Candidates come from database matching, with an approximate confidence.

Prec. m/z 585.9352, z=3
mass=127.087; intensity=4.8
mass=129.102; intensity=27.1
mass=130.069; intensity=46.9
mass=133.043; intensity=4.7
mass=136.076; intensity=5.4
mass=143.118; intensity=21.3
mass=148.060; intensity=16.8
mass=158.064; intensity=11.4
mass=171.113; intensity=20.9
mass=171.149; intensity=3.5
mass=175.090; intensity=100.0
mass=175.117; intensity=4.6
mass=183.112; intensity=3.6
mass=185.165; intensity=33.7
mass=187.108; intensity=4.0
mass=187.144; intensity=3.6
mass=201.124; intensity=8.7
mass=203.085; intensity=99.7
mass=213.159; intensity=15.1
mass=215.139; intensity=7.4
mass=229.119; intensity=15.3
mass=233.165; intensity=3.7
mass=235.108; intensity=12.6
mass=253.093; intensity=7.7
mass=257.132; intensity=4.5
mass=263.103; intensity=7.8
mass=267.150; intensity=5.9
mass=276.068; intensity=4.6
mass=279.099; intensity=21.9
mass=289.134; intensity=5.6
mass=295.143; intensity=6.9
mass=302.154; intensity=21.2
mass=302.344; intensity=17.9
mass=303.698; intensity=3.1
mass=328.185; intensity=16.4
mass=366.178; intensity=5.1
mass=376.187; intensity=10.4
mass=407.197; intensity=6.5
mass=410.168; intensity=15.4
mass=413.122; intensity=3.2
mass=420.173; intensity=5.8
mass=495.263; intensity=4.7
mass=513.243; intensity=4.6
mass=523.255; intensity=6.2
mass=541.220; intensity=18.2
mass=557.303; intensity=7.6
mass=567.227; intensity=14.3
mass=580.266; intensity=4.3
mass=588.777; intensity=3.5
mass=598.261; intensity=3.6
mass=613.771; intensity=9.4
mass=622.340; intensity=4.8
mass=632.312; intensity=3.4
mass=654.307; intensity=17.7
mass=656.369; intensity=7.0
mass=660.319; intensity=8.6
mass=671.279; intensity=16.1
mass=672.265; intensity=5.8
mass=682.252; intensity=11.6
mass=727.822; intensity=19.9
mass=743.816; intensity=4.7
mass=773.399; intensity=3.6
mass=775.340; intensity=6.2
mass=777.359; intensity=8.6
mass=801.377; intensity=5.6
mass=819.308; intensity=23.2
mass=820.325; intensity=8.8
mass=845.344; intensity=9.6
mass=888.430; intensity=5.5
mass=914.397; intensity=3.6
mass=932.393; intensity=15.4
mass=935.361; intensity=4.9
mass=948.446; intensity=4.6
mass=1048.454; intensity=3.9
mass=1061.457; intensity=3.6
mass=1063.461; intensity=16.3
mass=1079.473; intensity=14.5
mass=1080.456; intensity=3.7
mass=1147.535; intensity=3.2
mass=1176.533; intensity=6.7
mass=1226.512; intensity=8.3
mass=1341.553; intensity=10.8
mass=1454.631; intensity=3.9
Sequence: MAVLDFFLHDC[Carbamidomethyl]KME
Conf.: 0.99
Chemical formula: C78H118N18O22S3
Theoretical neutral mass: 1754.7830 Da
Precursor mass error: +0.4 ppm
Backbone bonds with an ion: 12 of 13
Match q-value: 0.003
Protein match: ornithine carbamoyltransferase (QR46_4600, A0A132NMX2)
Residues: 332-345
Observed mass: 1754.784 Da
Order not shown by the fragments: M1-A2
Ions assigned: imm C(cam) (133.043); internal AV-CO (143.118); y1 (148.060); internal AV (171.113); a2 (175.090); internal VL-CO (185.165); internal LD-CO (201.124); b2 (203.085); internal VL (213.159); internal LD (229.119); internal DF-CO (235.108); internal HD (253.093); internal DF (263.103); internal FF-CO (267.150); y2 (279.099); internal C[Carbamidomethyl]K (289.134); internal FF (295.143); b3 (302.154); internal VLD (328.185); internal LHD (366.178); internal LDF (376.187); y3 (407.197); internal DFF (410.168); internal HDC[Carbamidomethyl] (413.122); internal C[Carbamidomethyl]KM (420.173); internal FLHD (513.243); internal LDFF (523.255); internal HDC[Carbamidomethyl]K (541.220); y4 (567.227); parent-NH3^3+ (580.266); y9^2+ (613.771); y10^2+ (671.279); y5 (682.252); y11^2+ (727.822); y12^2+ (777.359); y6 (819.308); y7-H2O (914.397); y7 (932.393); y8-H2O (1061.457); y8 (1079.473); y9 (1226.512); y10 (1341.553); y11 (1454.631)

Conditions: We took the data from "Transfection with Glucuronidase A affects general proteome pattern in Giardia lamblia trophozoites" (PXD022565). The sample originates from Giardia duodenalis assemblage B. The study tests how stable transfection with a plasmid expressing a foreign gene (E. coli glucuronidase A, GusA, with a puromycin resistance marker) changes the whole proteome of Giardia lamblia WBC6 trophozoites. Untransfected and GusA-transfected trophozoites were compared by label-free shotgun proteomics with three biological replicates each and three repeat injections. Sample conditions: strain: WBC6; material: trophozoites; genotype: wild type (untransfected); medium: modified TYI-S-33. Enzymatic digestion was performed using trypsin. The mass spectrometer used was Q Exactive HF, with HCD as the fragmentation method.